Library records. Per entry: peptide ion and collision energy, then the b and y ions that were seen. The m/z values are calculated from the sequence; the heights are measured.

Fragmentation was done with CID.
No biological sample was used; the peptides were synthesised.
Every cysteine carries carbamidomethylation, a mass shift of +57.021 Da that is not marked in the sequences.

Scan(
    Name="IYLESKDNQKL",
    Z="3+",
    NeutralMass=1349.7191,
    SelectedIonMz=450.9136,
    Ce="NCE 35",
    peak_list=[(277.1547,12,"b2+"),(373.2138,1,"y6++"),(390.2387,1,"b3+"),(416.7298,5,"y7++"),(481.2511,7,"y8++"),(537.7931,100,"y9++"),(619.3248,15,"y10++")]
)

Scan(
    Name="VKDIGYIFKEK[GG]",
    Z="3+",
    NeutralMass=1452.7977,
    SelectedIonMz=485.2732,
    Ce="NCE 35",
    peak_list=[(228.1707,4,"b2+"),(228.6445,2,"b4++"),(261.1557,7,"y1+"),(333.1845,26,"y4++"),(338.6869,5,"b6++"),(343.1976,2,"b3+"),(390.1983,36,"y2+"),(395.2289,28,"b7++"),(456.2816,3,"b4+"),(468.7631,4,"b8++"),(471.2582,4,"y6++"),(499.7689,3,"y7++"),(513.3031,3,"b5+"),(518.2933,26,"y3+"),(532.8106,4,"b9++"),(556.3110,4,"y8++"),(597.3319,11,"b10++"),(613.8244,19,"y9++"),(665.3617,100,"y4+"),(676.3665,65,"b6+"),(677.8719,20,"y10++"),(778.4457,12,"y5+"),(789.4505,16,"b7+"),(936.5189,2,"b8+")]
)

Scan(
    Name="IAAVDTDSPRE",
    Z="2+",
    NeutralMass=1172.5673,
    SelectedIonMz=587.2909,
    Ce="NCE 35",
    peak_list=[(185.1284,6,"b2+"),(256.1656,9,"b3+"),(355.2340,9,"b4+"),(401.2143,8,"y3+"),(470.2609,38,"b5+"),(488.2463,100,"y4+"),(495.2303,7,"y9++"),(513.7643,4,"b10++"),(530.7489,2,"y10++"),(571.3086,4,"b6+"),(603.2733,9,"y5+"),(686.3356,6,"b7+"),(704.3210,13,"y6+"),(773.3676,3,"b8+"),(819.3479,43,"y7+"),(918.4163,13,"y8+"),(989.4534,20,"y9+"),(1060.4906,2,"y10+")]
)

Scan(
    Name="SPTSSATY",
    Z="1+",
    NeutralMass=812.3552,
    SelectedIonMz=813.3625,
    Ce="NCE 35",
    peak_list=[(283.1288,4,"y2+"),(286.1397,9,"b3+"),(354.1660,1,"y3+"),(373.1718,15,"b4+"),(441.1980,2,"y4+"),(460.2038,27,"b5+"),(528.2300,9,"y5+"),(531.2409,77,"b6+"),(629.2777,8,"y6+"),(632.2886,100,"b7+"),(726.3304,6,"y7+")]
)

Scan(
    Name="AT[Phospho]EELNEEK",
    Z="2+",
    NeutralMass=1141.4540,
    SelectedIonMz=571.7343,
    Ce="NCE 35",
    peak_list=[(253.0584,14,"b2+"),(260.1241,2,"y4++"),(276.1554,44,"y2+"),(382.1010,6,"b3+"),(405.1980,34,"y3+"),(445.7087,13,"y7++"),(511.1436,32,"b4+"),(519.2409,100,"y4+"),(536.2157,11,"y8++"),(624.2277,28,"b5+"),(632.3250,80,"y5+"),(738.2706,15,"b6+"),(761.3676,74,"y6+"),(867.3132,20,"b7+"),(890.4102,65,"y7+"),(996.3558,10,"b8+"),(1071.4242,1,"y8+")]
)

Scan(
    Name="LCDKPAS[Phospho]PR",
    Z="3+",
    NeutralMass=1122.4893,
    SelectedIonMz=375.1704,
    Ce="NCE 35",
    peak_list=[(175.1190,4,"y1+"),(255.6072,2,"y4++"),(272.1717,27,"y2+"),(274.1220,11,"b2+"),(304.1336,5,"y5++"),(307.6520,1,"b5++"),(343.1705,100,"b6++"),(368.1811,25,"y6++"),(389.1489,2,"b3+"),(425.6946,37,"y7++"),(426.6697,10,"b7++"),(439.1701,12,"y3+"),(475.1961,2,"b8++"),(505.7099,75,"y8++"),(510.2072,2,"y4+"),(517.2439,11,"b4+"),(607.2599,9,"y5+")]
)

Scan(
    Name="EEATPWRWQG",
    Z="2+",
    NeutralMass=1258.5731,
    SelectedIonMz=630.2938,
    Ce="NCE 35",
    peak_list=[(204.0979,2,"y2+"),(259.0925,3,"b2+"),(330.1296,4,"b3+"),(390.1772,8,"y3+"),(415.2088,31,"y6++"),(431.1772,13,"b4+"),(465.7327,10,"y7++"),(501.2512,4,"y8++"),(528.2300,6,"b5+"),(546.2783,11,"y4+"),(565.7725,3,"y9++"),(592.7778,44,"b9++"),(714.3093,2,"b6+"),(732.3576,3,"y5+"),(829.4104,100,"y6+"),(870.4105,11,"b7+"),(930.4581,8,"y7+"),(1001.4952,6,"y8+"),(1056.4897,4,"b8+")]
)

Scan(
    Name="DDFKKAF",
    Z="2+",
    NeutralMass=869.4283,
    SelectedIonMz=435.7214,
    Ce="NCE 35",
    peak_list=[(166.0863,16,"y1+"),(231.0612,7,"b2+"),(237.1234,7,"y2+"),(253.6159,4,"b4++"),(320.6945,100,"y5++"),(353.1819,3,"b6++"),(365.2183,8,"y3+"),(378.1296,48,"b3+"),(493.3133,13,"y4+"),(506.2245,1,"b4+"),(634.3195,5,"b5+"),(640.3817,13,"y5+"),(705.3566,14,"b6+")]
)

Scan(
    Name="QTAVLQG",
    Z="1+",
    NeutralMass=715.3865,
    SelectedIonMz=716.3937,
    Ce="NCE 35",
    peak_list=[(230.1135,2,"b2+"),(301.1506,7,"b3+"),(317.1819,11,"y3+"),(400.2191,38,"b4+"),(416.2504,8,"y4+"),(487.2875,7,"y5+"),(513.3031,56,"b5+"),(641.3617,100,"b6+")]
)

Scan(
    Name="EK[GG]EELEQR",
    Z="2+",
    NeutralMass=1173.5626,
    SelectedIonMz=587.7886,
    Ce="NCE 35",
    peak_list=[(175.1190,13,"y1+"),(273.1557,1,"y4++"),(303.1775,100,"y2+"),(315.6401,10,"b4++"),(337.6770,1,"y5++"),(372.1878,28,"b2+"),(432.2201,91,"y3+"),(436.7034,10,"b6++"),(500.7327,3,"b7++"),(501.2303,20,"b3+"),(523.2673,27,"y7++"),(545.3042,75,"y4+"),(630.2729,6,"b4+"),(674.3468,41,"y5+"),(743.3570,13,"b5+"),(803.3893,87,"y6+"),(872.3996,24,"b6+"),(1000.4582,15,"b7+")]
)

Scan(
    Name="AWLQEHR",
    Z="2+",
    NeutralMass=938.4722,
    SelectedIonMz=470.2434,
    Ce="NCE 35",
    peak_list=[(175.1190,6,"y1+"),(258.1237,60,"b2+"),(312.1779,18,"y2+"),(341.6852,30,"y5++"),(371.2078,12,"b3+"),(434.7249,26,"y6++"),(441.2205,24,"y3+"),(499.2664,2,"b4+"),(569.2791,58,"y4+"),(628.3090,7,"b5+"),(682.3631,100,"y5+"),(765.3679,8,"b6+")]
)

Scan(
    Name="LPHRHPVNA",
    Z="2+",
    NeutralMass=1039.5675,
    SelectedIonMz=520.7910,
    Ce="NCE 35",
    peak_list=[(204.0979,8,"y2+"),(211.1441,4,"b2+"),(347.1932,2,"y6++"),(348.2030,5,"b3+"),(400.2191,13,"y4+"),(415.7226,100,"y7++"),(419.2458,28,"b7++"),(464.2490,15,"y8++"),(476.2672,24,"b8++"),(504.3041,31,"b4+"),(537.2780,6,"y5+"),(641.3630,18,"b5+"),(693.3791,10,"y6+"),(830.4380,9,"y7+"),(837.4842,2,"b7+"),(927.4908,1,"y8+")]
)

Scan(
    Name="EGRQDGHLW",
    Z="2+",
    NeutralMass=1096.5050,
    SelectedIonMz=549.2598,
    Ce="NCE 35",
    peak_list=[(205.0972,6,"y1+"),(318.1812,14,"y2+"),(343.1725,1,"b3+"),(390.6728,44,"b7++"),(447.2148,100,"b8++"),(455.2401,4,"y3+"),(456.2278,9,"y7++"),(471.2310,2,"b4+"),(484.7385,12,"y8++"),(512.2616,12,"y4+"),(586.2579,17,"b5+"),(627.2885,1,"y5+"),(643.2794,2,"b6+"),(780.3383,26,"b7+"),(893.4224,6,"b8+"),(911.4482,1,"y7+")]
)